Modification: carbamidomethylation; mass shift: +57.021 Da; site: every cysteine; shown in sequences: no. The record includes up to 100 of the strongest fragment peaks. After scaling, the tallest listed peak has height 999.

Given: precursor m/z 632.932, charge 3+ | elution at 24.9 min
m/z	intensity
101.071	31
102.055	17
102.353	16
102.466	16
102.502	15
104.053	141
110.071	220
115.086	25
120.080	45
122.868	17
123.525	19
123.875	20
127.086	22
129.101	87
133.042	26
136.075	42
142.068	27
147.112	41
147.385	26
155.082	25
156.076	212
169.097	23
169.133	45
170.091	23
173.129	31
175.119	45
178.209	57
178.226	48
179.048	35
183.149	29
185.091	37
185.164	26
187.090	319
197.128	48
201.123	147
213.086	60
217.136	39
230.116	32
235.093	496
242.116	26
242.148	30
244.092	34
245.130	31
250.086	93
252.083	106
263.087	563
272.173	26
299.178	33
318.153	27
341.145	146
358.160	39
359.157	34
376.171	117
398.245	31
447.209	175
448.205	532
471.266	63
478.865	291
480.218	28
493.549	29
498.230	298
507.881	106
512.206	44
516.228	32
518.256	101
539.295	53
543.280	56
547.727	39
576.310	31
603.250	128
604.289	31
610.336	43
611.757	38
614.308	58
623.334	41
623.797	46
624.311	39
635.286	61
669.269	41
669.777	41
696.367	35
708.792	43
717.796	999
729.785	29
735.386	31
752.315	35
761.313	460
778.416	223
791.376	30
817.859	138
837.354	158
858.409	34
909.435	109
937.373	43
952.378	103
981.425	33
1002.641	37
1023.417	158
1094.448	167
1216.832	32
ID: MMLSPDQAADSDHPSSAH [0.99]
Chemical formula: C76H117N23O30S2
Calculated mass: 1895.7778 Da
Intensity explained: 59%
Bonds covered: 12 of 17
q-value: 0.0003
Measured neutral mass: 1895.774 Da
Order taken from the database: S11-D12, P14-A17
Fragment matches: 156.076 y1 | 498.230 y5 | 635.286 y6 | 318.153 y6++ | 837.354 y8 | 952.378 y9 | 1023.417 y10 | 512.206 y10++ | 1094.448 y11 | 547.727 y11++ | 611.757 y12++ | 669.269 y13++ | 717.796 y14++ | 761.313 y15++ | 507.881 y15+++ | 817.859 y16++ | 263.087 b2 | 376.171 b3 | 480.218 y5-H2O | 603.250 y12-NH3++ | 708.792 y14-H2O++ | 752.315 y15-H2O++ | 358.160 b3-H2O | 235.093 a2 | 173.129 LS-CO internal | 185.091 SP internal | 201.123 LS internal | 213.086 PD internal | 217.136 ML-CO internal | 244.092 DQ internal | 245.130 ML internal | 341.145 PDQ internal | 101.071 immonium Q | 104.053 immonium M | 110.071 immonium H | 669.777 y13++ isotope

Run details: The sample: run type: standard; material: synthetic tryptic peptide pool. The instrument was Orbitrap Fusion ETD, and the fragmentation method was HCD. These are synthetic peptides, not a digest.